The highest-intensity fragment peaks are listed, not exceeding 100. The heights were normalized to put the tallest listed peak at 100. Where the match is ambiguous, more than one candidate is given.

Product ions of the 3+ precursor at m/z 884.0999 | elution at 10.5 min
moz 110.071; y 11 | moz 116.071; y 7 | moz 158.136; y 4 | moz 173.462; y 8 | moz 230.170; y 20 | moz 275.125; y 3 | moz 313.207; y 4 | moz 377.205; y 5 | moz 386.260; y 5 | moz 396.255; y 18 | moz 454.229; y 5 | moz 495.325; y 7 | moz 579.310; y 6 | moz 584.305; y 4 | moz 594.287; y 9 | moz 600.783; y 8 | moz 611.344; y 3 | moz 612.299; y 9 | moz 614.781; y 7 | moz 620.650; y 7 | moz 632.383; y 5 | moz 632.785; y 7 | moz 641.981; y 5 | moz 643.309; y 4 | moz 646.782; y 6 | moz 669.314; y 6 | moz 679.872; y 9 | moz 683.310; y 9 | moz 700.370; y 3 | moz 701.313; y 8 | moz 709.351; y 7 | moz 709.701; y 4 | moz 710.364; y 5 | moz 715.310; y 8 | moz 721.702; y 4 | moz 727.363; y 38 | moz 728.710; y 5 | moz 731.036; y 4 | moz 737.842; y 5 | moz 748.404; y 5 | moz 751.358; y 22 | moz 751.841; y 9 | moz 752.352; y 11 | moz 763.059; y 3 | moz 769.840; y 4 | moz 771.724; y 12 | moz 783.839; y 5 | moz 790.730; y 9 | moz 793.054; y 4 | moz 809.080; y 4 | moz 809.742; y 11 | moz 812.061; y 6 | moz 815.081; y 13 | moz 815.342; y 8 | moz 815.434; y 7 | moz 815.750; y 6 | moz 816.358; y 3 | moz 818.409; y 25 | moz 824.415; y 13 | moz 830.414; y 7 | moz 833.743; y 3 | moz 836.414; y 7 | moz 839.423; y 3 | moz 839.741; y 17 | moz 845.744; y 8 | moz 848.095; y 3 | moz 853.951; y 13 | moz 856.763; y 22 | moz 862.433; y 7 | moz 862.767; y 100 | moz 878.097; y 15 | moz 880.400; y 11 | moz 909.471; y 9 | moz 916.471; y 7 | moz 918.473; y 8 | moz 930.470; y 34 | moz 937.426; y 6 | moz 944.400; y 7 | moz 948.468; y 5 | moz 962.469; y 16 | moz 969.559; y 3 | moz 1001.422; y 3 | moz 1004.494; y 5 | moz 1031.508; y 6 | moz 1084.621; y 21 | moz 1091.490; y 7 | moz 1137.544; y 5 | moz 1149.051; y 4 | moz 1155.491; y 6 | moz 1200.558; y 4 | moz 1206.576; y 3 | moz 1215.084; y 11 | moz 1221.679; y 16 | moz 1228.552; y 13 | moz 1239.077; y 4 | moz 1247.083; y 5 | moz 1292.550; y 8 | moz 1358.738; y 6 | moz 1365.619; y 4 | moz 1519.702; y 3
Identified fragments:
m/z 862.767: precursor-CH4SO+++
m/z 727.363: y8+
m/z 751.358: b5-CH4SO+
m/z 1084.621: y9+
m/z 230.170: tag ion
m/z 1221.679: y10+
m/z 962.469: b13++
m/z 878.097: precursor-H2O+++
m/z 1228.552: b10-CH4SO+
m/z 853.951: y15++
m/z 880.400: b6-CH4SO+
m/z 110.071: Imm-H
m/z 679.872: y11++
m/z 612.299: y7-H2O+
m/z 909.471: y16-H2O++
m/z 1292.550: b10+
m/z 918.473: y16++
m/z 715.310: b11++
m/z 709.351: y8-H2O+
m/z 1091.490: b9-CH4SO+
m/z 116.071: y1+
m/z 944.400: b6+
m/z 1358.738: y11+
m/z 1155.491: b9+
m/z 646.782: b10++
m/z 579.310: b3-CH4SO+
m/z 937.426: b7-CH4SO+
m/z 377.205: b1+
m/z 454.229: int PGLGE
m/z 1004.494: y18++
m/z 1137.544: y20++
m/z 783.839: b12++
m/z 748.404: y12++
m/z 632.383: int HHK(+229.16)
m/z 1365.619: b11-CH4SO+
m/z 643.309: b3+
m/z 1001.422: b7+
m/z 611.344: y10++
Assignment: (+229.16)-M(+15.99)HEGDEGPGHHHK(+229.16)PGLGEGTP
Reliability: firm
Modifications: a TMT 6/10/11-plex tag on the N-terminus, oxidation on M1 and a TMT 6/10/11-plex tag on K13 | Elemental formula: C107[13C]8H174N32[15N]2O36S | Precursor error: +0.7 ppm | Share of listed intensity explained: 50% | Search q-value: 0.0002 | Source protein: Protein S100-A9 (S100A9, P06702) | Position in protein: 94-114 | Measured neutral mass: 2649.278 Da

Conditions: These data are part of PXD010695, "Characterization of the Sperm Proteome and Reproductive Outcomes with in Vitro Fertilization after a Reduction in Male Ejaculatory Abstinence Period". The sample was obtained from Homo sapiens. The sample: material: sperm from semen; clinical group: normal. Protease used: trypsin. Acquisition: HCD on Orbitrap Fusion.